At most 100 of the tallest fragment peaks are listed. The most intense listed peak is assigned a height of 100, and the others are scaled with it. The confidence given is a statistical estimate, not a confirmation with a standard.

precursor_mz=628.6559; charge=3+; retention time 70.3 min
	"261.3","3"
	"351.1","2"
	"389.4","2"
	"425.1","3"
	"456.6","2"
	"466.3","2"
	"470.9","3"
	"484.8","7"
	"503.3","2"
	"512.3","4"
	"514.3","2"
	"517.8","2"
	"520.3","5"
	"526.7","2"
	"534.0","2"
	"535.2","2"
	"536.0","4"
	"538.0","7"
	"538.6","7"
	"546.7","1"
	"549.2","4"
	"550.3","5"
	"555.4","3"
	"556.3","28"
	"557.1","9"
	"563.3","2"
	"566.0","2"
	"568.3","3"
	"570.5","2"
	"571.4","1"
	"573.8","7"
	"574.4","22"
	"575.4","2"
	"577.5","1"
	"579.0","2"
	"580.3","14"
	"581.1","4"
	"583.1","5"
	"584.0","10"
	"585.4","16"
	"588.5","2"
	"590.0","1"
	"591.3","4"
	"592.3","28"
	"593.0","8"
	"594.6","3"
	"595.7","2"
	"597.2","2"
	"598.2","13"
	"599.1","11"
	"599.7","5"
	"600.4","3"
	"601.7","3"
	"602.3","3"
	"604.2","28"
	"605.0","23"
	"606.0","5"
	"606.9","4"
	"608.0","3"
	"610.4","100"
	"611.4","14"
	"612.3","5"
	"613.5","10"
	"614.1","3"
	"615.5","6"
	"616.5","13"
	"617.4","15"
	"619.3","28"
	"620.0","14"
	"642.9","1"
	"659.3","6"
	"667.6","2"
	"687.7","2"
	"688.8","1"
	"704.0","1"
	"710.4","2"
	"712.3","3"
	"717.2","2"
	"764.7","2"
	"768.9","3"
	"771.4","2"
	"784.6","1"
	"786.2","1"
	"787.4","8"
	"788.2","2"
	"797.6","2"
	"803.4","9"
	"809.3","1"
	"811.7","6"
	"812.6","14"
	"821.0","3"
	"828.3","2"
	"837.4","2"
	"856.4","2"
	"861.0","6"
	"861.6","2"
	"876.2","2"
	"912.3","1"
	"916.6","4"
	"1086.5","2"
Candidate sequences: {"YPSLSLHGIEGAFSGSGAK[Label:13C(6)]": "strong"}
Modifications: a heavy SILAC label on K19 | Precursor mass error: -3.3 ppm | Intensity explained: 18% | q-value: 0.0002 | Protein: Cytosolic non-specific dipeptidase (Cndp2, Q9D1A2) | Residues: 311-329 | Order taken from the database: S3-I9, G11-A12, G15-K19
Explained peaks:
ion	m/z
y5	425.1
y6	512.3
y7	659.3
y9	787.4
y10	916.6
y17++	812.6
y18++	861.0
y18+++	574.4
b9++	484.8
b12++	613.5
y17-H2O++	803.4
b12-H2O++ or y13-NH3++	604.2

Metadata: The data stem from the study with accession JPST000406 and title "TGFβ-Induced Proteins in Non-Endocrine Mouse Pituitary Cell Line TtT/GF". Organism: Mus musculus. Experimental condition: strain: TtT/GF; material: cultured cells; silac mix: vehicle (light) and SB431542 TGFβ receptor I inhibitor (heavy); fraction: fraction 15. Proteolytic enzyme: trypsin. Mass spectrometer used: LTQ Orbitrap. MS2 resolution: low (0.5 m/z tolerance).